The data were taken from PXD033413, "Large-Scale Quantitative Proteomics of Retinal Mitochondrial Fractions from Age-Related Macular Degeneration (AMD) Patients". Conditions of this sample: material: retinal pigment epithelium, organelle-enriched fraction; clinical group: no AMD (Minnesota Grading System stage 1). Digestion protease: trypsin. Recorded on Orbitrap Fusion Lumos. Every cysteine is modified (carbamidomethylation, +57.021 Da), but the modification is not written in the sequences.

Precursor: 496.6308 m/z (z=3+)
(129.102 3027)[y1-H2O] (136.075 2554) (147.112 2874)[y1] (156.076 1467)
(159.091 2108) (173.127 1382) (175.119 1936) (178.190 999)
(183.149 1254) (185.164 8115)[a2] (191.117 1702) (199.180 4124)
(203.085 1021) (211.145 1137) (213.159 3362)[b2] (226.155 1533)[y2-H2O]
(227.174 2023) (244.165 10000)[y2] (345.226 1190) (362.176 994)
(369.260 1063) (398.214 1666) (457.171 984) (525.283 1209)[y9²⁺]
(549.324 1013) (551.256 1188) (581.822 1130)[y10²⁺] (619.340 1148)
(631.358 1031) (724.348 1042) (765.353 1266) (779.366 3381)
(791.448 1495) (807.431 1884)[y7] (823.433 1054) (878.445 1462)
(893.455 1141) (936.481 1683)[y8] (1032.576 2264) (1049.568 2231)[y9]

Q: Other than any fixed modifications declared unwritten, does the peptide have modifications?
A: Nope.

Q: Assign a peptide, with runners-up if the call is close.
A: LVLILEHDTPIPK
ID confidence: 0.99
Also possible: none found

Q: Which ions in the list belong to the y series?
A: y1, y2, y7, y8, y9 and y10.